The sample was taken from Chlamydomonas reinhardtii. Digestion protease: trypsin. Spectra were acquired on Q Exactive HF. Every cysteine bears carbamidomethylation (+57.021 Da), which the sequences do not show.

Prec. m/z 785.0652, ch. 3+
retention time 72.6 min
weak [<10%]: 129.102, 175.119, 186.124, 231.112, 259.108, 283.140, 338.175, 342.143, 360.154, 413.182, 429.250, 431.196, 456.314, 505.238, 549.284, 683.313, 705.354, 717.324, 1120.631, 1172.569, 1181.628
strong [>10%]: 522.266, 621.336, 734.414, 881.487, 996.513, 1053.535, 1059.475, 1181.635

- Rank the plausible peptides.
  [-17.0265]-QFDGKGTLDNIKGDFLVPSYR
Conf.: secure, 99%

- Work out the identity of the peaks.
  175.119: y1 | 522.266: y4 | 621.336: y5 | 734.414: y6 | 881.487: y7 | 996.513: y8 | 1053.535: y9 | 1181.628: y10 | 259.108: b2 | 717.324: b7 | 1059.475: b10 | 1172.569: b11 | 505.238: y4-NH3 | 231.112: a2 | 186.124: internal GK

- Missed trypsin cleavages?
  The enzyme failed to cut after K5 and K12, giving a count of 2.